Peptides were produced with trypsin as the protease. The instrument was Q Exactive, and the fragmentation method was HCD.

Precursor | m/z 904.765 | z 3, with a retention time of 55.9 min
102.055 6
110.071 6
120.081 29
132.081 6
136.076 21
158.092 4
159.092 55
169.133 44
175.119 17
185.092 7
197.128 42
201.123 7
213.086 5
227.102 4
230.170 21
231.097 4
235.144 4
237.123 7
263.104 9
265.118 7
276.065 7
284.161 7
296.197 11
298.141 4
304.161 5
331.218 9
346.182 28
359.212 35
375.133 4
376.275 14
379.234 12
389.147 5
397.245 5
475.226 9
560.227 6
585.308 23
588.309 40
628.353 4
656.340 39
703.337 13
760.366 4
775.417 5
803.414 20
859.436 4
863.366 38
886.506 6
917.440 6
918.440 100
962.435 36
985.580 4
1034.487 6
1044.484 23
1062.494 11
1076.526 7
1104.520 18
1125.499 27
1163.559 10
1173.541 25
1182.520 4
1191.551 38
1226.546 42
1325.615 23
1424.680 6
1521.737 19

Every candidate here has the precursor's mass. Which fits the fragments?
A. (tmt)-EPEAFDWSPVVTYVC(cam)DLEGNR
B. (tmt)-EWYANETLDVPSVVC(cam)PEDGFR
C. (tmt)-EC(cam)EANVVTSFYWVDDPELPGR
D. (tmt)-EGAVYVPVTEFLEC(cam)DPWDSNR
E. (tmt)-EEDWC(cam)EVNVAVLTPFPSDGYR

A, that is, (tmt)-EPEAFDWSPVVTYVC(cam)DLEGNR. Count of matched b and y ions: 19 for A, 2 for B, 2 for C, 2 for D and 2 for E.

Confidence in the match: very strong
Marked peaks: y1 +R at 175.119; y3 +GN at 346.182; y4 +E at 475.226; y5 +L at 588.309; y6 +D at 703.337; y7 +C(cam) at 863.366; y8 +V at 962.435; y9 +Y at 1125.499; y10 +T at 1226.546; y11 +V at 1325.615; y12 +V at 1424.680; y13 +P at 1521.737; b1 +(tmt)-E at 359.212; b3 +PE at 585.308; b4 +A at 656.340; b5 +F at 803.414; b6 +D at 918.440; b7 +W at 1104.520; b8 +S at 1191.551; y1-NH3 at 158.092; b8-H2O at 1173.541; a1 at 331.218; a4 at 628.353; a5 at 775.417; a7 at 1076.526; a8 at 1163.559; int. PV-CO at 169.133; int. SP at 185.092; int. PV at 197.128; int. VT at 201.123; int. PE at 227.102; int. TY-CO at 237.123; int. FD at 263.104; int. TY at 265.118; int. C(cam)D at 276.065; int. SPV at 284.161; int. PVV at 296.197; int. PEA at 298.141; int. VC(cam)D at 375.133; int. DWS at 389.147; int. PVVT at 397.245; imm. E at 102.055; imm. F at 120.081; imm. Y at 136.076; imm. W at 159.092; intact tag at 230.170